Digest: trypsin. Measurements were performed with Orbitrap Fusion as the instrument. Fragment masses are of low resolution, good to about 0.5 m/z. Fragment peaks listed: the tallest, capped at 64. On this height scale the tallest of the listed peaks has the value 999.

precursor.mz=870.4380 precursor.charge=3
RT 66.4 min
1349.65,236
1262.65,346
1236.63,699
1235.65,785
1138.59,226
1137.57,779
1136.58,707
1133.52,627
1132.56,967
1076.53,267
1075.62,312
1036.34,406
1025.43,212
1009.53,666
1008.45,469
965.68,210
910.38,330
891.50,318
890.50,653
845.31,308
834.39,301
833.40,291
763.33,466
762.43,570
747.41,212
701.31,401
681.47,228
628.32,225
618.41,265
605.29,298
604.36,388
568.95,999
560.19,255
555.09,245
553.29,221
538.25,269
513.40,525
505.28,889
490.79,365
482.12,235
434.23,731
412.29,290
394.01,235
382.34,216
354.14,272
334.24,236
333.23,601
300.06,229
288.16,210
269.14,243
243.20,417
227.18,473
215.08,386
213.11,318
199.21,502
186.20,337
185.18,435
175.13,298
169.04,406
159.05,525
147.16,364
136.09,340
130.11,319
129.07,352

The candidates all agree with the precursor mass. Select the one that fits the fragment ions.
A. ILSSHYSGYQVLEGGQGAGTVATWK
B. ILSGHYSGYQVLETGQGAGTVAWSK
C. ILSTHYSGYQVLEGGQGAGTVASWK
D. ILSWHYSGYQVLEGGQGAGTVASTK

The answer is ILSSHYSGYQVLEGGQGAGTVATWK, option A. Count of matched b and y ions: 21 for A, 4 for B, 7 for C and 8 for D.

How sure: firm
Annotation: 147.16 (y1); 333.23 (y2); 434.23 (y3); 505.28 (y4); 604.36 (y5); 762.43 (y7); 833.40 (y8); 890.50 (y9); 1075.62 (y11); 1132.56 (y12); 1036.34 (y20++); 227.18 (b2); 701.31 (b6); 845.31 (b8); 1008.45 (b9); 1136.58 (b10); 568.95 (b10++); 1235.65 (b11); 618.41 (b11++); 129.07 (y1-H2O); 199.21 (a2); 538.25 (b5 or y11++); 136.09 (Imm-Y); 159.05 (Imm-W); 891.50 (y9 iso1); 1076.53 (y11 iso1); 1133.52 (y12 iso1); 1236.63 (b11 iso1)